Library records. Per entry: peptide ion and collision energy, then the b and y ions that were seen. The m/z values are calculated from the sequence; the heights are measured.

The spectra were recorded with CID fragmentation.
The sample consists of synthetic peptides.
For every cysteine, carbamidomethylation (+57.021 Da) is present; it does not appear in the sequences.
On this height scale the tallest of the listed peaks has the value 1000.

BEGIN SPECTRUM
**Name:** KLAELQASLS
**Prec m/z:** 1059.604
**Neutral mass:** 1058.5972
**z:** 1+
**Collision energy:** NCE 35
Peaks
- 442.2660(30) (b(4))
- 555.3501(70) (b(5))
- 618.3457(10) (y(6))
- 683.4086(100) (b(6))
- 754.4457(230) (b(7))
- 841.4778(230) (b(8))
- 954.5618(1000) (b(9))
END SPECTRUM

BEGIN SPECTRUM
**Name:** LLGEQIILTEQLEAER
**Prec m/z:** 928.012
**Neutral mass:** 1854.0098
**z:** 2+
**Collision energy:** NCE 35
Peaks
- 304.1616(30) (y(2))
- 375.1987(150) (y(3))
- 413.2395(30) (b(4))
- 504.2412(190) (y(4))
- 541.2980(130) (b(5))
- 617.3253(150) (y(5))
- 654.3821(320) (b(6))
- 745.3839(220) (y(6))
- 767.4662(380) (b(7))
- 871.4702(30) (y(15)++)
- 874.4265(400) (y(7))
- 880.5502(260) (b(8))
- 975.4742(840) (y(8))
- 981.5979(90) (b(9))
- 1088.5582(1000) (y(9))
- 1110.6405(60) (b(10))
- 1201.6423(770) (y(10))
- 1238.6991(80) (b(11))
- 1314.7263(190) (y(11))
- 1351.7832(110) (b(12))
- 1442.7849(90) (y(12))
- 1480.8257(100) (b(13))
- 1551.8628(30) (b(14))
- 1628.8490(30) (y(14))
- 1680.9054(40) (b(15))
END SPECTRUM

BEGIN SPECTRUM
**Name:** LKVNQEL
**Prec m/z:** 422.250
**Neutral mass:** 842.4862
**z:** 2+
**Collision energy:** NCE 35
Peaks
- 132.1019(283) (y(1))
- 242.1863(696) (b(2))
- 261.1445(174) (y(2))
- 292.1818(43) (b(5)++)
- 341.2547(174) (b(3))
- 356.7030(739) (b(6)++)
- 365.7083(891) (y(6)++)
- 389.2031(348) (y(3))
- 455.2976(130) (b(4))
- 503.2460(130) (y(4))
- 583.3562(543) (b(5))
- 602.3144(935) (y(5))
- 712.3988(1000) (b(6))
- 730.4094(239) (y(6))
END SPECTRUM

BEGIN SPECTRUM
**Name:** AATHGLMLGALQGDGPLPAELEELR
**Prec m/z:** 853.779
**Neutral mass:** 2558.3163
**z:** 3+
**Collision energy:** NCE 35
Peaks
- 288.2030(30) (y(2))
- 394.7111(10) (y(6)++)
- 417.2456(40) (y(3))
- 462.2420(20) (b(10)++)
- 478.7560(210) (y(8)++)
- 518.7841(40) (b(11)++)
- 535.2980(10) (y(9)++)
- 546.2882(90) (y(4))
- 551.2936(30) (b(6))
- 582.8134(60) (b(12)++)
- 583.8244(90) (y(10)++)
- 611.3240(40) (b(13)++)
- 612.3351(90) (y(11)++)
- 659.3723(110) (y(5))
- 668.8375(100) (b(14)++)
- 669.8486(60) (y(12)++)
- 682.3341(60) (b(7))
- 697.3483(130) (b(15)++)
- 698.3594(190) (y(13)++)
- 745.8746(100) (b(16)++)
- 762.3887(150) (y(14)++)
- 788.4149(240) (y(6))
- 795.4182(110) (b(8))
- 802.4167(520) (b(17)++)
- 818.9307(40) (y(15)++)
- 859.4520(20) (y(7))
- 882.9600(50) (y(17)++)
- 886.4616(40) (b(19)++)
- 923.4767(190) (b(10))
- 939.5020(60) (y(18)++)
- 950.9829(70) (b(20)++)
- 956.5048(1000) (y(8))
- 1005.0222(10) (y(19)++)
- 1007.5250(70) (b(21)++)
- 1036.5608(130) (b(11))
- 1069.5887(30) (y(9))
- 1072.0463(60) (b(22)++)
- 1136.5675(60) (b(23)++)
- 1164.6194(130) (b(12))
- 1166.6416(250) (y(10))
- 1193.1096(80) (b(24)++)
- 1221.6409(30) (b(13))
- 1223.6631(120) (y(11))
- 1336.6678(90) (b(14))
- 1338.6899(50) (y(12))
- 1393.6892(80) (b(15))
- 1395.7114(130) (y(13))
- 1523.7700(10) (y(14))
- 1603.8260(50) (b(17))
END SPECTRUM

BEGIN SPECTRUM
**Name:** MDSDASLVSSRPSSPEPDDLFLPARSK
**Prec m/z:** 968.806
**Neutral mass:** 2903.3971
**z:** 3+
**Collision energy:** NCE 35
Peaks
- 334.1067(10) (b(3))
- 390.2459(10) (y(3))
- 449.1337(30) (b(4))
- 466.2898(30) (y(8)++)
- 520.1708(30) (b(5))
- 523.8033(50) (y(9)++)
- 558.3358(300) (y(5))
- 607.2028(20) (b(6))
- 629.8431(240) (y(11)++)
- 671.4199(170) (y(6))
- 710.8223(10) (b(14)++)
- 720.2869(40) (b(7))
- 742.8908(130) (y(13)++)
- 786.4069(50) (y(14)++)
- 818.4883(190) (y(7))
- 819.3553(230) (b(8))
- 823.8699(30) (b(16)++)
- 829.9229(30) (y(15)++)
- 878.4492(240) (y(16)++)
- 906.3873(20) (b(9))
- 929.9098(20) (b(18)++)
- 931.5724(190) (y(8))
- 956.4998(150) (y(17)++)
- 987.4233(20) (b(19)++)
- 1000.0158(210) (y(18)++)
- 1043.5319(1000) (y(19)++)
- 1046.5994(110) (y(9))
- 1093.0660(780) (y(20)++)
- 1117.4995(60) (b(21)++)
- 1149.5205(520) (b(11))
- 1161.6262(30) (y(10))
- 1174.0415(40) (b(22)++)
- 1193.1240(510) (y(22)++)
- 1222.5680(10) (b(23)++)
- 1228.6426(210) (y(23)++)
- 1258.6790(170) (y(11))
- 1286.1561(80) (y(24)++)
- 1329.6721(160) (y(25)++)
- 1333.6052(30) (b(13))
- 1336.1371(10) (b(25)++)
- 1379.6531(20) (b(26)++)
- 1387.7216(80) (y(12))
- 1420.6373(70) (b(14))
- 1484.7744(20) (y(13))
- 1646.7327(80) (b(16))
- 1858.8124(10) (b(18))
END SPECTRUM

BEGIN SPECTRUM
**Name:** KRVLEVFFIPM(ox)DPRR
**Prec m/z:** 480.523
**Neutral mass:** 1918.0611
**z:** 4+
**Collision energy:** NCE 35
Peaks
- 175.1190(70) (y(1))
- 214.6400(540) (y(3)++)
- 272.1535(30) (y(4)++)
- 285.2033(30) (b(2))
- 291.5166(20) (b(7)+++)
- 313.7029(80) (b(5)++)
- 340.5394(80) (b(8)+++)
- 345.6712(20) (y(5)++)
- 349.8517(180) (y(8)+++)
- 363.2371(190) (b(6)++)
- 378.2341(20) (b(9)+++)
- 384.2718(20) (b(3))
- 394.1976(850) (y(6)++)
- 398.8745(190) (y(9)+++)
- 410.5850(30) (b(10)+++)
- 428.2728(230) (y(3))
- 431.8973(20) (y(10)+++)
- 436.7713(260) (b(7)++)
- 450.7396(550) (y(7)++)
- 459.5968(50) (b(11)+++)
- 474.9115(20) (y(11)+++)
- 497.3558(80) (b(4))
- 510.3055(70) (b(8)++)
- 512.6061(20) (y(12)+++)
- 524.2739(940) (y(8)++)
- 530.2900(10) (b(13)+++)
- 543.2997(20) (y(4))
- 545.6290(60) (y(13)+++)
- 566.8475(120) (b(9)++)
- 582.3237(10) (b(14)+++)
- 597.8080(1000) (y(9)++)
- 615.3739(20) (b(10)++)
- 626.3984(140) (b(5))
- 647.3423(160) (y(10)++)
- 711.8635(10) (y(11)++)
- 725.4669(150) (b(6))
- 746.4050(400) (b(12)++)
- 768.4056(10) (y(12)++)
- 787.3879(20) (y(6))
- 872.5353(40) (b(7))
- 1019.6036(10) (b(8))
- 1132.6877(50) (b(9))
END SPECTRUM

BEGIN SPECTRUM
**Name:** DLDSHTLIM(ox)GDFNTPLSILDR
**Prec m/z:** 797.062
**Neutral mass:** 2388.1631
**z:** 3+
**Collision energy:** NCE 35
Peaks
- 290.1459(50) (y(2))
- 403.2299(140) (y(3))
- 407.2451(210) (y(7)++)
- 457.7689(40) (y(8)++)
- 516.3140(80) (y(4))
- 521.7473(50) (b(9)++)
- 550.2581(30) (b(10)++)
- 568.2361(20) (b(5))
- 588.3246(40) (y(10)++)
- 603.3461(200) (y(5))
- 607.7715(150) (b(11)++)
- 645.8381(20) (y(11)++)
- 669.2839(30) (b(6))
- 674.3488(50) (y(12)++)
- 681.3057(150) (b(12)++)
- 716.4301(100) (y(6))
- 738.3272(310) (b(13)++)
- 747.8665(100) (y(13)++)
- 782.3679(110) (b(7))
- 788.8510(640) (b(14)++)
- 813.4828(1000) (y(7))
- 893.9194(50) (b(16)++)
- 895.4520(220) (b(8))
- 911.4744(20) (y(16)++)
- 914.5306(190) (y(8))
- 937.4355(100) (b(17)++)
- 980.0038(10) (y(17)++)
- 993.9775(110) (b(18)++)
- 1023.5198(20) (y(18)++)
- 1028.5735(200) (y(9))
- 1042.4874(120) (b(9))
- 1050.5195(110) (b(19)++)
- 1081.0333(50) (y(19)++)
- 1099.5088(110) (b(10))
- 1108.0330(50) (b(20)++)
- 1175.6418(30) (y(10))
- 1214.5358(190) (b(11))
- 1347.6903(20) (y(12))
- 1361.6042(90) (b(12))
- 1475.6471(50) (b(13))
- 1576.6948(50) (b(14))
END SPECTRUM

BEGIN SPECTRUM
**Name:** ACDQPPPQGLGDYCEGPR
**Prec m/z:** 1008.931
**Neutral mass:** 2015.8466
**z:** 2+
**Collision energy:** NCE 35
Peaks
- 329.1932(10) (y(3))
- 458.2358(20) (y(4))
- 475.1606(20) (b(4))
- 572.2133(20) (b(5))
- 618.2664(40) (y(5))
- 674.8011(30) (y(12)++)
- 723.3275(50) (y(13)++)
- 771.8539(1000) (y(14)++)
- 781.3298(60) (y(6))
- 835.8832(30) (y(15)++)
- 893.3967(20) (y(16)++)
- 894.3774(50) (b(8))
- 896.3567(20) (y(7))
- 951.3989(10) (b(9))
- 953.3782(130) (y(8))
- 973.4120(20) (y(17)++)
- 1064.4829(40) (b(10))
- 1066.4623(30) (y(9))
- 1123.4836(90) (y(10))
- 1236.5314(30) (b(12))
- 1348.5950(40) (y(12))
- 1445.6478(100) (y(13))
- 1542.7006(150) (y(14))
- 1688.6680(10) (b(15))
END SPECTRUM

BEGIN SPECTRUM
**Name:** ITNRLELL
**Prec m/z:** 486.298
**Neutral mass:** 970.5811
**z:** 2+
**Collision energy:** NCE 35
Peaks
- 215.1390(70) (b(2))
- 243.1452(60) (b(4)++)
- 245.1860(330) (y(2))
- 329.1819(30) (b(3))
- 364.2085(100) (b(6)++)
- 374.2286(30) (y(3))
- 420.7505(1000) (b(7)++)
- 429.7558(60) (y(7)++)
- 598.3671(140) (b(5))
- 643.4138(20) (y(5))
- 727.4097(720) (b(6))
- 757.4567(190) (y(6))
- 840.4938(500) (b(7))
- 858.5043(70) (y(7))
END SPECTRUM

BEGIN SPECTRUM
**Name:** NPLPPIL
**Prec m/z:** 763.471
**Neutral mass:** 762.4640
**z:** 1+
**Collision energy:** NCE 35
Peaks
- 325.1870(10) (b(3))
- 342.2387(50) (y(3))
- 439.2915(1000) (y(4))
- 552.3755(90) (y(5))
- 632.3766(130) (b(6))
- 649.4283(80) (y(6))
END SPECTRUM

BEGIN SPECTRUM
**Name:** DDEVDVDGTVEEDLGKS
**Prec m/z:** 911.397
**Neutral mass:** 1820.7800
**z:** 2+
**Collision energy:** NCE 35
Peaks
- 291.1663(30) (y(3))
- 360.1038(60) (b(3))
- 404.2504(40) (y(4))
- 459.1722(80) (b(4))
- 489.2429(40) (y(9)++)
- 517.7537(30) (y(10)++)
- 519.2773(70) (y(5))
- 574.1991(90) (b(5))
- 575.2672(50) (y(11)++)
- 648.3199(110) (y(6))
- 673.2675(190) (b(6))
- 682.3148(70) (y(13)++)
- 731.8490(100) (y(14)++)
- 777.3625(380) (y(7))
- 788.2945(250) (b(7))
- 796.3703(240) (y(15)++)
- 845.3159(70) (b(8))
- 853.8838(190) (y(16)++)
- 858.8760(1000) (b(16)++)
- 876.4309(290) (y(8))
- 946.3636(100) (b(9))
- 977.4786(70) (y(9))
- 1034.5000(250) (y(10))
- 1045.4320(110) (b(10))
- 1149.5270(350) (y(11))
- 1174.4746(90) (b(11))
- 1248.5955(150) (y(12))
- 1303.5172(80) (b(12))
- 1363.6223(210) (y(13))
- 1418.5442(40) (b(13))
- 1462.6908(30) (y(14))
- 1531.6282(110) (b(14))
- 1588.6497(60) (b(15))
END SPECTRUM

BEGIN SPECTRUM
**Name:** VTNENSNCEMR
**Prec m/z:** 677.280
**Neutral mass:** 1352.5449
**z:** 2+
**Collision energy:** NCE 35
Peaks
- 306.1594(290) (y(2))
- 315.1663(53) (b(3))
- 398.6575(53) (y(6)++)
- 435.2020(132) (y(3))
- 444.2089(184) (b(4))
- 520.2002(53) (y(8)++)
- 558.2518(237) (b(5))
- 577.2217(1000) (y(9)++)
- 595.2327(290) (y(4))
- 627.7455(605) (y(10)++)
- 645.2839(974) (b(6))
- 709.2756(368) (y(5))
- 759.3268(53) (b(7))
- 796.3076(710) (y(6))
- 910.3506(816) (y(7))
- 919.3574(53) (b(8))
- 1039.3932(263) (y(8))
- 1048.4000(105) (b(9))
- 1153.4360(263) (y(9))
- 1179.4406(105) (b(10))
END SPECTRUM

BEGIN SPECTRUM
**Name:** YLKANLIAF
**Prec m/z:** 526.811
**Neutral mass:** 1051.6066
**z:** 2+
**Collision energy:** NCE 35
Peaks
- 166.0863(260) (y(1))
- 237.1234(570) (y(2))
- 277.1547(90) (b(2))
- 350.2074(70) (y(3))
- 405.2496(50) (b(3))
- 408.7525(130) (b(7)++)
- 444.2711(590) (b(8)++)
- 445.2789(20) (y(8)++)
- 463.2915(50) (y(4))
- 476.2867(50) (b(4))
- 577.3344(20) (y(5))
- 590.3297(40) (b(5))
- 648.3715(30) (y(6))
- 703.4138(110) (b(6))
- 776.4665(250) (y(7))
- 816.4978(1000) (b(7))
- 887.5349(500) (b(8))
- 889.5505(20) (y(8))
END SPECTRUM

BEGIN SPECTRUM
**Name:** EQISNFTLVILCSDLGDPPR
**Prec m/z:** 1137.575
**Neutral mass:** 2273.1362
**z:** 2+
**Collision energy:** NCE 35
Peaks
- 369.2245(620) (y(3))
- 371.1925(20) (b(3))
- 458.2245(20) (b(4))
- 484.2514(40) (y(4))
- 541.2729(100) (y(5))
- 565.2690(20) (y(10)++)
- 572.2675(30) (b(5))
- 621.8110(30) (y(11)++)
- 654.3569(110) (y(6))
- 671.3452(20) (y(12)++)
- 719.3359(50) (b(6))
- 727.8872(40) (y(13)++)
- 769.3839(110) (y(7))
- 778.4111(20) (y(14)++)
- 820.3835(70) (b(7))
- 851.9453(100) (y(15)++)
- 856.4159(310) (y(8))
- 933.4677(200) (b(8))
- 952.4827(90) (y(17)++)
- 1009.0248(40) (y(18)++)
- 1016.4466(870) (y(9))
- 1032.5360(370) (b(9))
- 1073.0541(60) (y(19)++)
- 1129.5306(210) (y(10))
- 1145.6201(110) (b(10))
- 1242.6147(1000) (y(11))
- 1258.7042(180) (b(11))
- 1341.6831(790) (y(12))
- 1418.7349(60) (b(12))
- 1454.7672(190) (y(13))
- 1505.7668(40) (b(13))
- 1555.8148(210) (y(14))
- 1620.7938(60) (b(14))
- 1702.8833(70) (y(15))
- 1733.8778(80) (b(15))
- 1790.8993(70) (b(16))
- 1816.9261(50) (y(16))
- 1903.9583(50) (y(17))
- 1905.9263(350) (b(17))
END SPECTRUM